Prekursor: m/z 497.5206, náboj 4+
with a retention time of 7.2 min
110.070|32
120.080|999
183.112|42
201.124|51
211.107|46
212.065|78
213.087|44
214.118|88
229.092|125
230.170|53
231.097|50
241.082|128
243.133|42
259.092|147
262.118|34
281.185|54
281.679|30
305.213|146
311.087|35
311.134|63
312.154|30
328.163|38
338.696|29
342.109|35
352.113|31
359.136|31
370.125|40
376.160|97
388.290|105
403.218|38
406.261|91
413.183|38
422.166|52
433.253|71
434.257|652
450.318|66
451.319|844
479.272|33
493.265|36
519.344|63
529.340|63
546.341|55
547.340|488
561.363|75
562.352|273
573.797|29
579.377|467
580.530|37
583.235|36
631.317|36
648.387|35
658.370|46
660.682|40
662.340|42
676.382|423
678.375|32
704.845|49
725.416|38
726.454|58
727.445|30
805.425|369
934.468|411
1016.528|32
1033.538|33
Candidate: [+304.2071]-ELEEEVNNFQK[+304.2071], probability 99%
Calculated monoisotopic mass: 1986.0555 Da | Mass error: -1.1 ppm | Protein match: Septin-11 (SEPTIN11, Q9NVA2) | Location: 387-397 | Neutral mass: 1986.053 Da
Explained peaks:
ion	m/z
immonium F	120.080
y1	451.319
b1	434.257
b2	547.340
y2	579.377
b3	676.382
b5	934.468
b4	805.425
y2-17	562.352
EE internal	259.092
cleaved tag	305.213
EE-18 internal	241.082
NN internal	229.092
NNF internal	376.160
a1	406.261
VN internal	214.118
y2-18	561.363
a2	519.344
EE-28 internal	231.097
b3-18	658.370
LE internal	243.133
VNN internal	328.163
p-17^4	493.265
a3	648.387
NF internal	262.118
b6	1033.538
y2-17^2	281.679

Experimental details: Species of origin: Homo sapiens. Experimental condition: run type: fraction series; material: spinal cord tissue; extract: high-pH reversed-phase peptide fraction; fraction: 49. Proteins were proteolysed with trypsin. Spectra were recorded on Orbitrap Astral using HCD fragmentation.